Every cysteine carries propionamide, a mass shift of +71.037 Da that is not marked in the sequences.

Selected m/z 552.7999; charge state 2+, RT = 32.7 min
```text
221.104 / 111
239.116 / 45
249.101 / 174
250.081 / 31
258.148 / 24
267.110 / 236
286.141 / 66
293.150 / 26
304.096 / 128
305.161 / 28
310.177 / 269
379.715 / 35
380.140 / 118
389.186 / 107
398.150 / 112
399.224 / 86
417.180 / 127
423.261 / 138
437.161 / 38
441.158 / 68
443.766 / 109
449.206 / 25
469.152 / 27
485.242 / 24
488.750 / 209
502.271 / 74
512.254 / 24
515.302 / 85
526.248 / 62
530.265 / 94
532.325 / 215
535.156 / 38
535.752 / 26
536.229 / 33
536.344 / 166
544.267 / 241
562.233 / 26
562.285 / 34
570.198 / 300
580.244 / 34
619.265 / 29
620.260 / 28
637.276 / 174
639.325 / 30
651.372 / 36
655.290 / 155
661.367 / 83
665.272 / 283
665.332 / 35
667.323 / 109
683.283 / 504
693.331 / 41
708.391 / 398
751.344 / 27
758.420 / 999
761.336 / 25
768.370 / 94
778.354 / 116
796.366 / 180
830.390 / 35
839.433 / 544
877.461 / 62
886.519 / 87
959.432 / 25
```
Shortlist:
1) SMKPEPLFR	98%
Modified residues: none
Precursor mass error: +5.0 ppm
Intensity explained: 21%
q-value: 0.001
Neutral mass: 1103.585 Da
Order taken from the database: S1-M2, P6-R9
Peak labels:
```text
221.104 / 111 <none>
239.116 / 45 <none>
249.101 / 174 <none>
250.081 / 31 <none>
258.148 / 24 <y(4)-NH3^2+>
267.110 / 236 <none>
286.141 / 66 <none>
293.150 / 26 <none>
304.096 / 128 <none>
305.161 / 28 <y(2)-NH3>
310.177 / 269 <none>
379.715 / 35 <y(6)^2+>
380.140 / 118 <none>
389.186 / 107 <none>
398.150 / 112 <none>
399.224 / 86 <none>
417.180 / 127 <none>
423.261 / 138 <none>
437.161 / 38 <none>
441.158 / 68 <none>
443.766 / 109 <y(7)^2+>
449.206 / 25 <none>
469.152 / 27 <none>
485.242 / 24 <none>
488.750 / 209 <none>
502.271 / 74 <none>
512.254 / 24 <none>
515.302 / 85 <y(4)-NH3>
526.248 / 62 <none>
530.265 / 94 <none>
532.325 / 215 <y(4)>
535.156 / 38 <none>
535.752 / 26 <none>
536.229 / 33 <none>
536.344 / 166 <none>
544.267 / 241 <none>
562.233 / 26 <none>
562.285 / 34 <none>
570.198 / 300 <none>
580.244 / 34 <none>
619.265 / 29 <none>
620.260 / 28 <none>
637.276 / 174 <none>
639.325 / 30 <none>
651.372 / 36 <none>
655.290 / 155 <none>
661.367 / 83 <y(5)>
665.272 / 283 <none>
665.332 / 35 <none>
667.323 / 109 <none>
683.283 / 504 <none>
693.331 / 41 <none>
708.391 / 398 <none>
751.344 / 27 <none>
758.420 / 999 <y(6)>
761.336 / 25 <none>
768.370 / 94 <none>
778.354 / 116 <none>
796.366 / 180 <none>
830.390 / 35 <none>
839.433 / 544 <none>
877.461 / 62 <none>
886.519 / 87 <y(7)>
959.432 / 25 <none>
```

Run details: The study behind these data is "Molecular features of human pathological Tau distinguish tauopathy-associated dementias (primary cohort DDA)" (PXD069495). The sample derives from Homo sapiens. Experimental condition: material: cerebral cortex; clinical group: Alzheimer disease; extract: sarkosyl-insoluble fraction. Protein digestion was performed with trypsin. Mass spectrometer: timsTOF Pro.